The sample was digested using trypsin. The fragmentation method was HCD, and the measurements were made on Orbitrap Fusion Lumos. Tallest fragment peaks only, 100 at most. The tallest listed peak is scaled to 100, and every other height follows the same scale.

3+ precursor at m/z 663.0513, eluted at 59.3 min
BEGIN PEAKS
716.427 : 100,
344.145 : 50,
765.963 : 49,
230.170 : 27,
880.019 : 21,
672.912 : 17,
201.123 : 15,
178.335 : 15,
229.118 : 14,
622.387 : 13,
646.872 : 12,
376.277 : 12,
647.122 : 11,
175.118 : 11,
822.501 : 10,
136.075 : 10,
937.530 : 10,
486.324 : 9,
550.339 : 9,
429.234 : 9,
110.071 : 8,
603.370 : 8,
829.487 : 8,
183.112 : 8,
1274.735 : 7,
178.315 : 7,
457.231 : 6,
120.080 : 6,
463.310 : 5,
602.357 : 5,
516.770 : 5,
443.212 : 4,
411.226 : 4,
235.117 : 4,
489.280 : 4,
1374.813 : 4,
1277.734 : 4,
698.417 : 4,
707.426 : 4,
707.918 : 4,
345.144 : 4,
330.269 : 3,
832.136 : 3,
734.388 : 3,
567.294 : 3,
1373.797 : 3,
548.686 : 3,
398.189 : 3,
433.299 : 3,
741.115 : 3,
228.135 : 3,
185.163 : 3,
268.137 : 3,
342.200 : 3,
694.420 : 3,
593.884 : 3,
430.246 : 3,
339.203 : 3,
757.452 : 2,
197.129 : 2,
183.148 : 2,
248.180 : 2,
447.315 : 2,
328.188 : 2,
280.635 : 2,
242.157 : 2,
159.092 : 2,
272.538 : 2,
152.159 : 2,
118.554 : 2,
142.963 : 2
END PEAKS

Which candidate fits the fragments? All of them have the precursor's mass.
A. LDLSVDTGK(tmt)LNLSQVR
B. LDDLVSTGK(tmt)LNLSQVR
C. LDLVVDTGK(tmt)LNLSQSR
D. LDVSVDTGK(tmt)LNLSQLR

Option B, LDDLVSTGK(tmt)LNLSQVR.

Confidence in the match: 99%
Peak identities: {"175.118": "y1", "201.123": "a2", "228.135": "int(LN)", "229.118": "b2", "230.170": "tag ion", "328.188": "int(DLV)", "344.145": "b3", "429.234": "a4", "443.212": "int(DDLV)", "457.231": "b4", "489.280": "y4", "593.884": "y8 2+", "602.357": "y5", "603.370": "int(STGK(tmt))", "622.387": "y9 2+", "672.912": "y10 2+", "707.426": "y11-H2O 2+", "707.918": "y11-NH3 2+", "716.427": "y11 2+", "757.452": "y12-NH3 2+", "765.963": "y12 2+", "822.501": "y13 2+", "829.487": "y7", "880.019": "y14 2+", "937.530": "y15 2+"}